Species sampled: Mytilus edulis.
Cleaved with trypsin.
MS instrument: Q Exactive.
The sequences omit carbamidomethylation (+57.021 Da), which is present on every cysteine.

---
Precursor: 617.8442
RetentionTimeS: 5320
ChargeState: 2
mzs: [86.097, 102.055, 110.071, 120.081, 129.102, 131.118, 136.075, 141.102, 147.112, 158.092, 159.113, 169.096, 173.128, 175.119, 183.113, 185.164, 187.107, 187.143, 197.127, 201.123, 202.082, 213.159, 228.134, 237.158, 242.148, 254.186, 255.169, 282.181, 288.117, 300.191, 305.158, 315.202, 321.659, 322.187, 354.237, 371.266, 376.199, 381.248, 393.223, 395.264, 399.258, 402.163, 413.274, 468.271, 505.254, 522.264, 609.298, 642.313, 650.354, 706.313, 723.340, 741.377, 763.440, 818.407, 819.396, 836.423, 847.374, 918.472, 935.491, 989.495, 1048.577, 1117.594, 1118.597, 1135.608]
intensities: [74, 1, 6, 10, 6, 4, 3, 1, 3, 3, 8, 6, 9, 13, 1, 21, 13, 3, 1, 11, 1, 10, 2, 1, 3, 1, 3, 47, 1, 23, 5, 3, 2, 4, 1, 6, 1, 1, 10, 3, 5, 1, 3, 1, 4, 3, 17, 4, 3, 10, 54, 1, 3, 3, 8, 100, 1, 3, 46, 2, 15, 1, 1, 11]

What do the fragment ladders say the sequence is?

Charge 2+ and m/z 617.8442 put the neutral mass of the precursor at 1233.674 Da.

y ions in order from the C-terminus, measured from water plus a proton (19.018):
y1 175.119: +156.101 = R
y2 322.187: +147.068 = F
y3 393.223: +71.036 = A
y4 522.264: +129.041 = E
y5 609.298: +87.034 = S
y6 723.340: +114.042 = N
y7 836.423: +113.083 = L/I
y8 935.491: +99.068 = V
y9 1048.577: +113.086 = L/I
y10 1135.608: +87.031 = S
MH+ exceeds the last y ion by 99.07, corresponding to V

b series, reading in from the N-terminus, initial value a proton (1.007):
b2 187.107: +186.100 = a gap, perhaps S + V
b3 300.191: +113.084 = L/I
b4 399.258: +99.067 = V

Result: VSLVLNSEAFR, 1233.672 Da (calculated). The ladders do not distinguish L from I.

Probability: 99%
Identified fragments: L/I immonium 86.10 | E immonium 102.06 | F immonium 120.08 | y1-NH3+ 158.09 | a2+ 159.11 | b2-H2O+ 169.10 | internal SL-CO 173.13 | y1+ 175.12 | internal SL-H2O 183.11 | internal LV-CO 185.16 | b2+ 187.11 | internal SL 201.12 | internal NS 202.08 | internal LV 213.16 | internal LN 228.13 | b3-H2O+ 282.18 | internal SEA 288.12 | b3+ 300.19 | y2+ 322.19 | a4+ 371.27 | y3-NH3+ 376.20 | b4-H2O+ 381.25 | y3+ 393.22 | b4+ 399.26 | internal NSEA 402.16 | internal SLVL 413.27 | y4+ 522.26 | y5+ 609.30 | y6-NH3+ 706.31 | y6+ 723.34 | y7-H2O+ 818.41 | y7-NH3+ 819.40 | y7+ 836.42 | y8-NH3+ 918.47 | y8+ 935.49 | y9+ 1048.58 | y10-H2O+ 1117.59 | y10-H2O+ isotope 1118.60 | y10+ 1135.61